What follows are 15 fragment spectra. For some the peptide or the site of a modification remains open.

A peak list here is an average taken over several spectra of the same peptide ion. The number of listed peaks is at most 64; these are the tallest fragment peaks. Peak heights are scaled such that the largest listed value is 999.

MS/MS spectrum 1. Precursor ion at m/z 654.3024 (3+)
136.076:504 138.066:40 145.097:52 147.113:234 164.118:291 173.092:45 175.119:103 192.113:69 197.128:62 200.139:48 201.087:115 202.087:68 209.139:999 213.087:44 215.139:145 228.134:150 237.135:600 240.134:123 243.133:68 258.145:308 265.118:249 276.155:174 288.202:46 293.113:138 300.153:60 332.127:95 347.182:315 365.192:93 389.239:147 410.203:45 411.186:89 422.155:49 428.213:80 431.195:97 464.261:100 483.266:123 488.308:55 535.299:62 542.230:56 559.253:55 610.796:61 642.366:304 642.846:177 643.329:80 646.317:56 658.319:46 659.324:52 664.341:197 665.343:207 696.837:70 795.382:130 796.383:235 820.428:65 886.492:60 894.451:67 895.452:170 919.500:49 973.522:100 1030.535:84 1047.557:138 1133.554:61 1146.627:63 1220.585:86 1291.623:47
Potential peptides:
* YEEITASC(cam)SCGNVMKIR | 90%
Mods: carbamidomethylation on C8 | Calculated monoisotopic mass: 1959.8853 Da | Protein match: Large ribosomal subunit protein bL31 (rpmE, P0A7M9) | Position in protein: 9-25 | Taxon: Escherichia coli
Ion assignments: 136.076 = imm Y, 175.119 = y1, 200.139 = y3-NH3++, 265.118 = a2, 288.202 = y2, 293.113 = b2, 422.155 = b3

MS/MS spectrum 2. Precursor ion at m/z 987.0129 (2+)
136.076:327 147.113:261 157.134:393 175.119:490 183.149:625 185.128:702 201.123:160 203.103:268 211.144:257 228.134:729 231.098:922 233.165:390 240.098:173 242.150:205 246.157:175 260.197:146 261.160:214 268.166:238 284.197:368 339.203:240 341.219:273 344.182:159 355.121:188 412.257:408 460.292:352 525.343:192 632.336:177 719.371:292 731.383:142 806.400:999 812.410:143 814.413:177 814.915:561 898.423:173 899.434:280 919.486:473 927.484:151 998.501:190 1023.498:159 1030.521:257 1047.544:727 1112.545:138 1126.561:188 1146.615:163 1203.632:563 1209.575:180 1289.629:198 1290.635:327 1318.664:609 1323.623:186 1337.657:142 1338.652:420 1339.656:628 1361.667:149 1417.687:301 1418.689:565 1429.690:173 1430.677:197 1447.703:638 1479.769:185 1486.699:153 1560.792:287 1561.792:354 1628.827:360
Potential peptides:
* AIVQ(deam)LEDGVQISSGDTLAR | 99%
Mods: deamidation on Q4 | Calculated monoisotopic mass: 1972.0113 Da | Protein match: DNA-directed RNA polymerase subunit beta' (rpoC, P0A8T7) | Position in protein: 1105-1123 | Taxon: Escherichia coli
Ion assignments: 157.134 = a2, 175.119 = y1, 185.128 = b2, 246.157 = y2, 284.197 = b3, 341.219 = int. VQI, 460.292 = y4, 632.336 = y6, 719.371 = y7, 806.400 = y8, 919.486 = y9, 1030.521 = y10-NH3, 1047.544 = y10, 1146.615 = y11, 1203.632 = y12, 1318.664 = y13, 1429.690 = y14-H2O, 1430.677 = y14-NH3, 1447.703 = y14, 1560.792 = y15, 1561.792 = y15 M+1

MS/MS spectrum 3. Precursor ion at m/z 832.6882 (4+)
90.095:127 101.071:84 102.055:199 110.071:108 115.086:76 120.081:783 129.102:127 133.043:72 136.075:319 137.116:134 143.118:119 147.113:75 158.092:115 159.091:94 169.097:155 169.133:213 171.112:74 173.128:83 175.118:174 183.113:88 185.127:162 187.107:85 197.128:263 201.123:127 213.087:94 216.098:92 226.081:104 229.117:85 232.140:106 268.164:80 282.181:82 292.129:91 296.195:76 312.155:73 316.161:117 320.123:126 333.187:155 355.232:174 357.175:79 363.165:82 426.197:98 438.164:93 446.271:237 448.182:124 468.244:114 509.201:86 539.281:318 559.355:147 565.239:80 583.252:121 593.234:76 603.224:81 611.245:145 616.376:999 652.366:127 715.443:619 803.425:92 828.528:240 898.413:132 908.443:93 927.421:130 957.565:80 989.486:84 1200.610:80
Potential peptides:
* EVK(+8)ELTERNGFAGYPVVTEENELVGIITGR | 90%
Mods: a heavy SILAC label on K3 | Calculated monoisotopic mass: 3326.7238 Da | Protein match: Inosine-5'-monophosphate dehydrogenase (guaB, P0ADG7) | Position in protein: 108-137 | Taxon: Escherichia coli
Ion assignments: 102.055 = a1, 120.081 = imm F, 136.075 = imm Y, 143.118 = int. GI-CO, 158.092 = y1-NH3, 169.133 = int. PV-CO, 171.112 = int. GI, 175.118 = y1, 197.128 = int. PV, 201.123 = a2, 229.117 = b2, 232.140 = y2, 292.129 = int. AGY, 296.195 = int. PVV, 316.161 = y3-NH3, 333.187 = y3, 357.175 = int. NEL, 446.271 = y4, 559.355 = y5, 616.376 = y6, 715.443 = y7, 828.528 = y8, 957.565 = y9

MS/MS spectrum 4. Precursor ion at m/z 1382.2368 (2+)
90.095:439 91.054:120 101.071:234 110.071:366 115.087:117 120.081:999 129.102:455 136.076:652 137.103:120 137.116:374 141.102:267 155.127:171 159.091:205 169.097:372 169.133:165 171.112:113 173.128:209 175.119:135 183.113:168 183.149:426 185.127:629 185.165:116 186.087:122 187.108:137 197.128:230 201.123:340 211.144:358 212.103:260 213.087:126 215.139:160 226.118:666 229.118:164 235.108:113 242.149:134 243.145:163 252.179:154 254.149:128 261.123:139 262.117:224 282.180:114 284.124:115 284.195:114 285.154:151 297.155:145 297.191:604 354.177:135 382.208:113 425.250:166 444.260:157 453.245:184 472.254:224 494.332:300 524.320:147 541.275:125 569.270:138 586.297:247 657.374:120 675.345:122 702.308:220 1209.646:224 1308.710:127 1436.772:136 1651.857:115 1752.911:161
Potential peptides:
* AGVPAGVFNVVTGSAGAVGNELTSNPLVR(+10) | 90%
Mods: a heavy SILAC label on R29 | Calculated monoisotopic mass: 2762.4591 Da | Protein match: Succinate-semialdehyde dehydrogenase [NADP(+)] GabD (gabD, P25526) | Position in protein: 199-227 | Taxon: Escherichia coli
Ion assignments: 101.071 = a2, 120.081 = imm F, 185.127 = y1, 226.118 = int. PAG, 254.149 = int. GVP, 284.195 = y2, 285.154 = int. GAVG, 425.250 = a6, 453.245 = b6, 472.254 = int. PAGVF, 494.332 = y4, 586.297 = int. PAGVFN, 1209.646 = y11, 1308.710 = y12, 1436.772 = y14, 1651.857 = y17, 1752.911 = y18

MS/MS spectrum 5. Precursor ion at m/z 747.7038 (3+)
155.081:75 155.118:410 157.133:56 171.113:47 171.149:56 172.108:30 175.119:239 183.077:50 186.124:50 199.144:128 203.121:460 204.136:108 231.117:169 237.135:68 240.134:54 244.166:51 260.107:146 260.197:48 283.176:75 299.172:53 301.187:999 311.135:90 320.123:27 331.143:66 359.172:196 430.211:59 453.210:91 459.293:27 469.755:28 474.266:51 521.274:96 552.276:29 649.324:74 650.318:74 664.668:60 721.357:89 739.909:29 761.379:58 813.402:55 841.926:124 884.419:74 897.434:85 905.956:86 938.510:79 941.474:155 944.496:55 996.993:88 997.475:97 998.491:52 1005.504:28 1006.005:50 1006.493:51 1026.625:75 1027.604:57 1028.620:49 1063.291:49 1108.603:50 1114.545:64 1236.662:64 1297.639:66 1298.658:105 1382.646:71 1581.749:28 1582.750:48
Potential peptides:
* VMQAQGSQLTNK(pam)YAEGYPGK | 99%
Mods: propionamide on K12 | Calculated monoisotopic mass: 2240.0896 Da | Protein match: Serine hydroxymethyltransferase (glyA, P0A825) | Position in protein: 43-62 | Taxon: Escherichia coli
Ion assignments: 155.081 = int. PG, 186.124 = y2-H2O, 203.121 = a2, 204.136 = y2, 231.117 = b2, 260.107 = int. MQ, 283.176 = y3-H2O, 301.187 = y3, 331.143 = int. MQA, 359.172 = b3, 430.211 = b4, 521.274 = y5, 650.318 = y6, 721.357 = y7, 761.379 = y13-H2O++, 884.419 = y8, 897.434 = y16-H2O++, 996.993 = y18-H2O++, 997.475 = y18-NH3++, 1006.005 = y18++, 1006.493 = y18++ M+1, 1298.658 = y11

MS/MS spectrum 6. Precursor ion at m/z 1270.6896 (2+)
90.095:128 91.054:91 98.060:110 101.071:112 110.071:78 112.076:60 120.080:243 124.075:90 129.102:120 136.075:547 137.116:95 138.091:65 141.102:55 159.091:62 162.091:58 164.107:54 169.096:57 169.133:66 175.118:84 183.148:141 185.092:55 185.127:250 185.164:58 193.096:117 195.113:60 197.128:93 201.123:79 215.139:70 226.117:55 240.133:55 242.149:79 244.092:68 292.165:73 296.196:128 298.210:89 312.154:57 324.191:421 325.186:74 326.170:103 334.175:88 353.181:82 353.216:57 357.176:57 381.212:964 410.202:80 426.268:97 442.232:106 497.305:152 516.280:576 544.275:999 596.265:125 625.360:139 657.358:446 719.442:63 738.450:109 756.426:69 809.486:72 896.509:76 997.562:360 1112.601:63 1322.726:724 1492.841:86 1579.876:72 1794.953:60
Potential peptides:
* QLVGYLVSQSGLPLDTSALQAQLR(-nh3) | 60%
Ion assignments: 101.071 = a1, 136.075 = imm Y, 242.149 = b2, 324.191 = b3-NH3, 326.170 = int. PLD, 334.175 = int. GYL, 381.212 = b4-NH3, 544.275 = b5-NH3, 657.358 = b6-NH3, 756.426 = b7-NH3

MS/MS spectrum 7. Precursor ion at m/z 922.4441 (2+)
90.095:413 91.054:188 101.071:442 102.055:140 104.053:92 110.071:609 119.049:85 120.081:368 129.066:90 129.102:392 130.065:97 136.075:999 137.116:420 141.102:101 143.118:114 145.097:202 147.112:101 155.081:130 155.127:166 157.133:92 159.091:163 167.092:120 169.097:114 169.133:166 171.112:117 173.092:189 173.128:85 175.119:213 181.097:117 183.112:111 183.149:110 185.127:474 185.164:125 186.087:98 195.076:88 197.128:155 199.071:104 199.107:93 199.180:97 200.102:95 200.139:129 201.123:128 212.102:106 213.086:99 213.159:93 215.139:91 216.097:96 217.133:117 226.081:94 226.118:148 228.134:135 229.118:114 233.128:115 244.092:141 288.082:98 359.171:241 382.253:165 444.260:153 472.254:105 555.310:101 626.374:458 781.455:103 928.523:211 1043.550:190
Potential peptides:
* TAQDNGDVDFGQNLIAR(+10) | 90%
Mods: a heavy SILAC label on R17 | Calculated monoisotopic mass: 1842.8736 Da | Protein match: Uncharacterized protein YcbX (ycbX, P75863) | Position in protein: 234-250 | Taxon: Escherichia coli
Ion assignments: 101.071 = imm Q, 120.081 = imm F, 145.097 = a2, 155.081 = b2-H2O, 173.092 = b2, 185.127 = y1, 781.455 = y7, 928.523 = y8, 1043.550 = y9

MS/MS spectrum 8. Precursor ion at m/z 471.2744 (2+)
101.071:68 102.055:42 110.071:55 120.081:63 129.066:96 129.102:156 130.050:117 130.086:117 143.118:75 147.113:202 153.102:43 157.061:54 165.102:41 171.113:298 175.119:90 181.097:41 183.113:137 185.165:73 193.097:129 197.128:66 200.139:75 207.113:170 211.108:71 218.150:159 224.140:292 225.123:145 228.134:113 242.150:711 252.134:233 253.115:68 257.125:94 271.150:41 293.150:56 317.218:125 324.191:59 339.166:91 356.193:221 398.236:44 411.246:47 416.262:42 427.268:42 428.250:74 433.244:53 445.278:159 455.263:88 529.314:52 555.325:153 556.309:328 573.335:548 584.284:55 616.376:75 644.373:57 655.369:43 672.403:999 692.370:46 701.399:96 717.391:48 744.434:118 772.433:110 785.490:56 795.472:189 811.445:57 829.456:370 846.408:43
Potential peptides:
* (ac)-NLVQQVAK | 99%
Mods: acetylation on the N-terminus | Calculated monoisotopic mass: 940.5342 Da | Protein match: Malate dehydrogenase (mdh, P61889) | Position in protein: 100-107 | Taxon: Escherichia coli
Ion assignments: 101.071 = imm Q, 129.066 = a1, 129.102 = y1-H2O, 130.086 = y1-NH3, 143.118 = int. VA-CO, 147.113 = y1, 157.061 = b1, 171.113 = int. VA, 200.139 = y2-H2O, 218.150 = y2, 228.134 = int. VQ, 242.150 = a2, 252.134 = b2-H2O, 253.115 = b2-NH3, 257.125 = int. QQ, 317.218 = y3, 356.193 = int. VQQ, 427.268 = y4-H2O, 428.250 = y4-NH3, 445.278 = y4, 455.263 = int. VQQV, 556.309 = y5-NH3, 573.335 = y5, 672.403 = y6, 785.490 = y7

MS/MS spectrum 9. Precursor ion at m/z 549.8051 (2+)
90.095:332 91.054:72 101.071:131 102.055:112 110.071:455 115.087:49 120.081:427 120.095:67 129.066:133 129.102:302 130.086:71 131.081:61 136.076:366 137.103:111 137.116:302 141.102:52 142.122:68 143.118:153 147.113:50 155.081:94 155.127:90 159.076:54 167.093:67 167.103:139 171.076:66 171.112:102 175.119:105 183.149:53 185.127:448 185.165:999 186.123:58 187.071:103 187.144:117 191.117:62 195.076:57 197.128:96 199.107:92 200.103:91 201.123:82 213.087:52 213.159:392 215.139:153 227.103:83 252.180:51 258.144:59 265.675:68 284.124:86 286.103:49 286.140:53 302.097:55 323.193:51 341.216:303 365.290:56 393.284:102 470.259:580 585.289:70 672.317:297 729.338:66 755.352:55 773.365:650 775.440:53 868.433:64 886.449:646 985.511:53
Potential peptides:
* LVITSDEGVR(+10) | 99%
Mods: a heavy SILAC label on R10 | Calculated monoisotopic mass: 1097.5956 Da | Protein match: Acetyl-coenzyme A synthetase (acs, P27550) | Position in protein: 182-191 | Taxon: Escherichia coli
Ion assignments: 102.055 = imm E, 159.076 = int. EG-CO, 185.127 = y1, 185.165 = a2, 187.071 = int. EG, 187.144 = int. IT-CO, 197.128 = int. IT-H2O, 213.159 = b2, 215.139 = int. IT, 286.140 = int. EGV, 302.097 = int. DEG, 341.216 = y3, 470.259 = y4, 585.289 = y5, 672.317 = y6, 755.352 = y7-H2O, 773.365 = y7, 868.433 = y8-H2O, 886.449 = y8, 985.511 = y9

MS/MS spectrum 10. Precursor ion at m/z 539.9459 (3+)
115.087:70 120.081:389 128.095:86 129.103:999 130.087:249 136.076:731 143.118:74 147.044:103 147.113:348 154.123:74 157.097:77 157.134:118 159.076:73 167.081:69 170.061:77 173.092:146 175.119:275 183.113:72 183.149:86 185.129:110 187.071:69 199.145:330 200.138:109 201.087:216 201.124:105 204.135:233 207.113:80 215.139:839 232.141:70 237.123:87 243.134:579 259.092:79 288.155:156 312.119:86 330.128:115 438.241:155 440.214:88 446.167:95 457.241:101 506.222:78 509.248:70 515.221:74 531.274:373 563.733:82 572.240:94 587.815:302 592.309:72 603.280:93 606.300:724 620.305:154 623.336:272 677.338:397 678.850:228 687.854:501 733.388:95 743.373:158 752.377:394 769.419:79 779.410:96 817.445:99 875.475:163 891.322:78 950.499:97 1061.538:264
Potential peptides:
* IEEALGEK(pam)APYNGR | 90%
Mods: propionamide on K8 | Calculated monoisotopic mass: 1616.8158 Da | Protein match: Enolase (eno, P0A6P9) | Position in protein: 412-425 | Taxon: Escherichia coli
Ion assignments: 136.076 = imm Y, 175.119 = y1, 215.139 = a2, 232.141 = y2, 243.134 = b2, 312.119 = int. EEA-H2O, 330.128 = int. EEA, 457.241 = int. GEK(pam)A, 509.248 = y4, 606.300 = y5, 677.338 = y6

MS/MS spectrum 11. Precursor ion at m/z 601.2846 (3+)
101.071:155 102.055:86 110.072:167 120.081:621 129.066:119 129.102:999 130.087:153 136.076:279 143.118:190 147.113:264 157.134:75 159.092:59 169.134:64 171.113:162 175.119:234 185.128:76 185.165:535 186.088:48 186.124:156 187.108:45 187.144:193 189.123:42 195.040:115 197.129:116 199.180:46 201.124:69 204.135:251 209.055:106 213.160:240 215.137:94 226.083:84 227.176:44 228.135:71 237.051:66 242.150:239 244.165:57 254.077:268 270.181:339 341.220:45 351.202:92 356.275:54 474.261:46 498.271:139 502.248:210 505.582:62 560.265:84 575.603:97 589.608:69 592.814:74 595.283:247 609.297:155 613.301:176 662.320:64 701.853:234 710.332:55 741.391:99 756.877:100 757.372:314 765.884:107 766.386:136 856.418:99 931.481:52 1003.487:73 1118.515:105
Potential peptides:
* (ac)-NDQGKVDFDKDFFGK | 99%
Mods: acetylation on the N-terminus | Calculated monoisotopic mass: 1800.8319 Da | Protein match: Asparagine--tRNA ligase (asnS, P0A8M0) | Position in protein: 190-204 | Taxon: Escherichia coli
Ion assignments: 101.071 = imm Q, 120.081 = imm F, 129.066 = a1, 129.102 = y1-H2O, 130.087 = y1-NH3, 147.113 = y1, 186.124 = y2-H2O, 187.108 = y2-NH3, 204.135 = y2, 254.077 = b2-H2O, 351.202 = y3, 498.271 = y4, 502.248 = y8++, 595.283 = b10++, 609.297 = y10++, 613.301 = y5, 701.853 = y12++, 741.391 = y6, 756.877 = y13-H2O++, 757.372 = y13-NH3++, 765.884 = y13++, 766.386 = y13++ M+1, 856.418 = y7, 1003.487 = y8, 1118.515 = y9

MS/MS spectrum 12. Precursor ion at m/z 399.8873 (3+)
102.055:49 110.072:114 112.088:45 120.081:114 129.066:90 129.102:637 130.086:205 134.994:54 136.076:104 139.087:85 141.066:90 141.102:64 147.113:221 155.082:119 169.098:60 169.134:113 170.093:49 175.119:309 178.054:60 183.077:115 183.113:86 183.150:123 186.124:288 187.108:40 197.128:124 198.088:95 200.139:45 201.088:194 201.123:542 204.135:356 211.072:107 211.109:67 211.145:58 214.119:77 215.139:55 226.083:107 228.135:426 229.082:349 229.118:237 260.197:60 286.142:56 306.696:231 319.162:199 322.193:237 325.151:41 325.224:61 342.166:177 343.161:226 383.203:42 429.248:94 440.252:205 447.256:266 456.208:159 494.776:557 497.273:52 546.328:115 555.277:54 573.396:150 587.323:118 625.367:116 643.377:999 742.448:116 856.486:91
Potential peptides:
* (ac)-ADLNVPVKDGK | 99%
Mods: acetylation on the N-terminus | Calculated monoisotopic mass: 1196.6401 Da | Protein match: Phosphoglycerate kinase (pgk, P0A799) | Position in protein: 20-30 | Taxon: Escherichia coli
Ion assignments: 129.102 = y1-H2O, 130.086 = y1-NH3, 147.113 = y1, 169.134 = int. VP-CO, 186.124 = y2-H2O, 187.108 = y2-NH3, 197.128 = int. VP, 200.139 = int. LN-CO, 201.088 = a2, 201.123 = int. DL-CO, 204.135 = y2, 211.072 = b2-H2O, 214.119 = int. NV, 228.135 = int. LN, 229.082 = b2, 229.118 = int. DL, 319.162 = y3, 322.193 = y6++, 325.224 = int. PVK, 342.166 = b3, 343.161 = int. DLN, 429.248 = y4-H2O, 440.252 = b8++, 447.256 = y4, 456.208 = b4, 497.273 = int. PVKDG, 546.328 = y5, 555.277 = b5, 625.367 = y6-H2O, 643.377 = y6, 742.448 = y7, 856.486 = y8

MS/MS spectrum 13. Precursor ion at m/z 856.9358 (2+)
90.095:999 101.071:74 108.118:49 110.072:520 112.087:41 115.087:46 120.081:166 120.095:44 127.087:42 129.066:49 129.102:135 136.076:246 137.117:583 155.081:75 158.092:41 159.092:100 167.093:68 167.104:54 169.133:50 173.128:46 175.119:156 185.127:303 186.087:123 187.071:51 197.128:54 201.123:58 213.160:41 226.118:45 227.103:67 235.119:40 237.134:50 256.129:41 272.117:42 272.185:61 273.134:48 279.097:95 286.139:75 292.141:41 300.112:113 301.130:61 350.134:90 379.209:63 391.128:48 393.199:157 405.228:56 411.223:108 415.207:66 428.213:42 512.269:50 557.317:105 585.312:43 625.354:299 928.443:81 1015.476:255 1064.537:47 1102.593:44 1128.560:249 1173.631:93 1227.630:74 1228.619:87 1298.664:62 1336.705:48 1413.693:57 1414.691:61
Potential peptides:
* K(+8)YDAVISGMDITPER(+10) | 99%
Mods: a heavy SILAC label on K1 and a heavy SILAC label on R15 | Calculated monoisotopic mass: 1711.8570 Da | Protein match: ABC transporter arginine-binding protein 1 (artJ, P30860) | Position in protein: 80-94 | Taxon: Escherichia coli
Ion assignments: 136.076 = imm Y, 185.127 = y1, 272.185 = a2, 286.139 = int. DAV, 350.134 = int. YDA, 391.128 = int. SGMD, 411.223 = y3, 415.207 = b3, 512.269 = y4, 557.317 = a5, 585.312 = b5, 625.354 = y5, 928.443 = y8, 1015.476 = y9, 1128.560 = y10, 1227.630 = y11, 1228.619 = y11 M+1, 1298.664 = y12, 1413.693 = y13, 1414.691 = y13 M+1

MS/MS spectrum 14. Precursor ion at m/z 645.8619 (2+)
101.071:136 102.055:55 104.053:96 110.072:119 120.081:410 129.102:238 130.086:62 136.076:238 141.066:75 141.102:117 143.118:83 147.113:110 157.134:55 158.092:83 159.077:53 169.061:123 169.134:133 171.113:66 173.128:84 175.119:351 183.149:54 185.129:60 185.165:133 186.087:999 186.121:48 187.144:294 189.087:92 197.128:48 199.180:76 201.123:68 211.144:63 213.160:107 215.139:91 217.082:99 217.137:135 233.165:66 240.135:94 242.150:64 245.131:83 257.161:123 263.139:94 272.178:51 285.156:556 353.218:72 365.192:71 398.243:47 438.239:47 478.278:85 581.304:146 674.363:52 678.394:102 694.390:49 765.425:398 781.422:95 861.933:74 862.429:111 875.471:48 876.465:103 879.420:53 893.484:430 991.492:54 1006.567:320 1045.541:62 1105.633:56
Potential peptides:
* ANVLQSSILW(kyn)R | 99%
Mods: oxidation to kynurenine on W10 | Calculated monoisotopic mass: 1289.7092 Da | Protein match: 3-isopropylmalate dehydrogenase (leuB, P30125) | Position in protein: 196-206 | Taxon: Escherichia coli
Ion assignments: 101.071 = imm Q, 158.092 = a2, 169.061 = b2-NH3, 173.128 = int. SI-CO, 175.119 = y1, 185.165 = int. VL-CO, 186.087 = b2, 201.123 = int. SI, 213.160 = int. VL, 242.150 = int. LQ, 257.161 = a3, 285.156 = b3, 365.192 = y2, 398.243 = b4, 438.239 = y7-H2O++, 478.278 = y3, 678.394 = y5, 765.425 = y6, 875.471 = y7-H2O, 876.465 = y7-NH3, 893.484 = y7, 1006.567 = y8, 1105.633 = y9

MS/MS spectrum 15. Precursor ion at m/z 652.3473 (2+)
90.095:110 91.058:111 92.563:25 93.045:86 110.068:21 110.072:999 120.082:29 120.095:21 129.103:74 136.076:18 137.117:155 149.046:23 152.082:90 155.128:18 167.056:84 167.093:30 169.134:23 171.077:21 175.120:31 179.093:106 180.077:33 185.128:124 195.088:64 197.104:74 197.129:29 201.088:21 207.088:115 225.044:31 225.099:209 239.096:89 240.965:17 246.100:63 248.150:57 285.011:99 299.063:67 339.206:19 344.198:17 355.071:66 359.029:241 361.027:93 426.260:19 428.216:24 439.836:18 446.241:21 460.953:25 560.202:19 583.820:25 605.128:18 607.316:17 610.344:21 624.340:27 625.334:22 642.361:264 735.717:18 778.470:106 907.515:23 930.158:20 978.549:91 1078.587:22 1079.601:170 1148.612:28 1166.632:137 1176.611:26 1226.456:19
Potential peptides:
* HSTAEK(+8)PVFNR(+10) | 99%
Mods: a heavy SILAC label on K6 and a heavy SILAC label on R11 | Calculated monoisotopic mass: 1302.6800 Da | Protein match: Glutamine--tRNA ligase (glnS, P00962) | Position in protein: 531-541 | Taxon: Escherichia coli
Ion assignments: 110.072 = imm H, 120.082 = imm F, 169.134 = int. PV-CO, 185.128 = y1, 197.104 = a2, 197.129 = int. PV, 201.088 = int. AE, 207.088 = b2-H2O, 225.099 = b2, 344.198 = int. PVF, 446.241 = y3, 583.820 = y10++, 625.334 = y5-NH3, 642.361 = y5, 778.470 = y6, 907.515 = y7, 978.549 = y8, 1079.601 = y9, 1148.612 = y10-H2O, 1166.632 = y10

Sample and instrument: Taxon: Escherichia coli. The experiment used HCD for fragmentation.